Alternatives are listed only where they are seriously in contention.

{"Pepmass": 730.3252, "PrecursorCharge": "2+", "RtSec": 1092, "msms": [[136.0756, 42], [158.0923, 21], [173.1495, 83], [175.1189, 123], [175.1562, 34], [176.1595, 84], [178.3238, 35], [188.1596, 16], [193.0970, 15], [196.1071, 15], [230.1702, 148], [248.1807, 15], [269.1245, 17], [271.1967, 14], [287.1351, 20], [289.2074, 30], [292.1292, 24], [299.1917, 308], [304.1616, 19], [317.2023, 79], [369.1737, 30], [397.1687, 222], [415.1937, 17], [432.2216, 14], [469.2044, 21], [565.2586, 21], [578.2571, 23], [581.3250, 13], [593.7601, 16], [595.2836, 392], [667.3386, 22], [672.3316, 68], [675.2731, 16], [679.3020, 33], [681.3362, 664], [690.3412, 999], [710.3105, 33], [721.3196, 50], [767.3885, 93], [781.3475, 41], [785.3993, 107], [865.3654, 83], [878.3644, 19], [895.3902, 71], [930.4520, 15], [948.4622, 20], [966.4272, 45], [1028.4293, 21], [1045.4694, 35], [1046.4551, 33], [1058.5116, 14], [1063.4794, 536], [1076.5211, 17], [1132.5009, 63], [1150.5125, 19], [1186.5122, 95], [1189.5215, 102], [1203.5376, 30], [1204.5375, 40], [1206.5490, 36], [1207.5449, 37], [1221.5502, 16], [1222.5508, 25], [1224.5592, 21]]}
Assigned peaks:
* 175.1189 = y1 +R
* 304.1616 = y2 +E
* 432.2216 = y3 +Q
* 595.2836 = y4 +Y
* 710.3105 = y5 +D
* 781.3475 = y6 +A
* 895.3902 = y7 +N
* 966.4272 = y8 +A
* 1063.4794 = y9 +P
* 397.1687 = b1 +[TMT6plex]-S[Phospho]
* 565.2586 = b3 +PA
* 679.3020 = b4 +N
* 865.3654 = b6 +AD
* 1028.4293 = b7 +Y
* 158.0923 = y1-NH3
* 287.1351 = y2-NH3
* 415.1937 = y3-NH3
* 578.2571 = y4-NH3
* 878.3644 = y7-NH3
* 1045.4694 = y9-H2O
* 1046.4551 = y9-NH3
* 581.3250 = b4-H3PO4
* 767.3885 = b6-H3PO4
* 930.4520 = b7-H3PO4
* 1058.5116 = b8-H3PO4
* 369.1737 = a1
* 681.3362 = prec-H3PO4++
* 721.3196 = prec-H2O++
* 292.1292 = int(YQ)
* 469.2044 = int(PANAD)
* 136.0756 = imm. Y
* 230.1702 = intact tag
What it could be:
- [TMT6plex]-S[Phospho]PANADYQER, firm
Mods: a TMT 6/10/11-plex tag on the N-terminus and phosphorylation on S1 | Calculated monoisotopic mass: 1458.6343 Da | Precursor mass error: +1.0 ppm | Intensity explained: 54% | Bond coverage: 9 of 9 | Cleavage: one end was not made by the enzyme | Residues whose order the peaks leave open: none

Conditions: Source organism: Mus musculus. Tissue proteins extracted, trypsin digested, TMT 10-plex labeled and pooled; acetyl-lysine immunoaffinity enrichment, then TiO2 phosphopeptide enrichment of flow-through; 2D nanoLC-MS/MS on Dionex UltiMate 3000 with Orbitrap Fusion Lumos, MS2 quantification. Digestion was done with trypsin. The mass spectrometer used for acquisition was Orbitrap Fusion Lumos.